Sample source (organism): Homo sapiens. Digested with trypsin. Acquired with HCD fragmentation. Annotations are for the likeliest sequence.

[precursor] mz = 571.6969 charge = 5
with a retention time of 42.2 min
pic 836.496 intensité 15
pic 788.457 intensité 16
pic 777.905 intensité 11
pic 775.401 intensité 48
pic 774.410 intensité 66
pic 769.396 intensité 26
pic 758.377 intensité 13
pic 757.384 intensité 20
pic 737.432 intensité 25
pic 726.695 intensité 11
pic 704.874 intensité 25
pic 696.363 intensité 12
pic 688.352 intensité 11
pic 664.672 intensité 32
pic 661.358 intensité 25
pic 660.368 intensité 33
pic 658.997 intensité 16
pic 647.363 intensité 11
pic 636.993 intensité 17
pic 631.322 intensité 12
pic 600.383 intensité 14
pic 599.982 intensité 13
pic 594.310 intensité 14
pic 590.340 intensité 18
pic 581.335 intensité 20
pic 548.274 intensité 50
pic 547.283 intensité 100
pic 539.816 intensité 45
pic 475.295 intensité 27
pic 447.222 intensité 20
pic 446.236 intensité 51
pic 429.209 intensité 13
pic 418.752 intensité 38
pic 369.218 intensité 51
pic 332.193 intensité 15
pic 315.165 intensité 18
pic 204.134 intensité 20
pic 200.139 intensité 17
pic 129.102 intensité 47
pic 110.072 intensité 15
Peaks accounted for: y2 = 204.134 | y3 = 332.193 | y4 = 446.236 | y5 = 547.283 | y6 = 660.368 | y7 = 774.410 | b2 = 200.139 | b7 = 737.432 | b7 2+ = 369.218 | b8 = 836.496 | b8 2+ = 418.752 | b9 2+ = 475.295 | b10 2+ = 539.816 | b11 2+ = 590.340 | b12 2+ = 647.363 | b13 2+ = 704.874 | b14 2+ = 769.396 | b16 3+ = 594.310 | b17 3+ = 636.993 | y1-H2O = 129.102 | y3-NH3 = 315.165 | y4-NH3 = 429.209 | y7-NH3 = 757.384 | b11-H2O 2+ = 581.335 | b13-NH3 2+ = 696.363 | H immonium = 110.072
Sequences that fit: {"KASLSLHVLETNDEKDQTANLTNQGK": "99%"}
PTMs: none; Formula: C119H200N36O45; Mass error: +0.5 ppm; Intensity explained: 72%; From protein: Solute carrier organic anion transporter family member 1B1 (SLCO1B1, Q9Y6L6)